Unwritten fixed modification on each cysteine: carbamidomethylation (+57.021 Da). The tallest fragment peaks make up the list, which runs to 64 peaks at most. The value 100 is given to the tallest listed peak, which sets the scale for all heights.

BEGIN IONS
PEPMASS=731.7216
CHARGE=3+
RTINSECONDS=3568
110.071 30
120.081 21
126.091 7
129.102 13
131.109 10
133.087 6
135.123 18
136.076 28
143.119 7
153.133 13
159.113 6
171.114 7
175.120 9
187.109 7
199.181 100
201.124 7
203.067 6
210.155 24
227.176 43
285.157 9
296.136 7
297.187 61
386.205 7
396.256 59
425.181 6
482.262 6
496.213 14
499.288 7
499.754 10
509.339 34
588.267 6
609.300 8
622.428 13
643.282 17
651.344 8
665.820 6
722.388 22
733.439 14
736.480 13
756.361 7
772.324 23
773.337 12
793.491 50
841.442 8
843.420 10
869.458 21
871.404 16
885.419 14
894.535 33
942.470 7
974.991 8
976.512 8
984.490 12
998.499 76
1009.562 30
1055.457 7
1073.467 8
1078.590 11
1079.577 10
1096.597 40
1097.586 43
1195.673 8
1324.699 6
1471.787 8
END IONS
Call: LLEASHAFEVSDTGNLIVSGK(+6)
Reliability: confident
Elemental formula: C90[13C]6H155N25O33 | Calculated mass: 2192.1420 Da | Error: +0.4 ppm | Matched intensity: 70% | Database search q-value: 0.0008 | From protein: Fatty acid synthase (Fasn, P19096) | Location: 937-957 | Species: Mus musculus | Precursor neutral mass: 2192.143 Da
Assigned peaks: 110.071 = imm H, 120.081 = imm F, 135.123 = y1-H2O, 153.133 = y1, 159.113 = VS-CO internal, 187.109 = VS internal, 199.181 = a2, 203.067 = SD internal, 210.155 = y2, 227.176 = b2, 285.157 = GNL internal, 296.136 = ASH internal, 297.187 = y3, 386.205 = TGNL internal, 396.256 = y4, 425.181 = EASH internal, 499.754 = b9^2+, 509.339 = y5, 622.428 = y6, 651.344 = b6, 722.388 = b7, 736.480 = y7, 793.491 = y8, 869.458 = b8, 894.535 = y9, 974.991 = y19-H2O^2+, 998.499 = b9, 1009.562 = y10, 1078.590 = y11-H2O, 1079.577 = y11-NH3, 1096.597 = y11, 1195.673 = y12, 1324.699 = y13, 1471.787 = y14

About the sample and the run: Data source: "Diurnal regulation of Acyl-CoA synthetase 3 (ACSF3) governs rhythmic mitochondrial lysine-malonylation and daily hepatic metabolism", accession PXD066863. The sample is from Mus musculus. Cleavage enzyme: trypsin. The measurements used Orbitrap Exploris 480 as the mass spectrometer and HCD for fragmentation.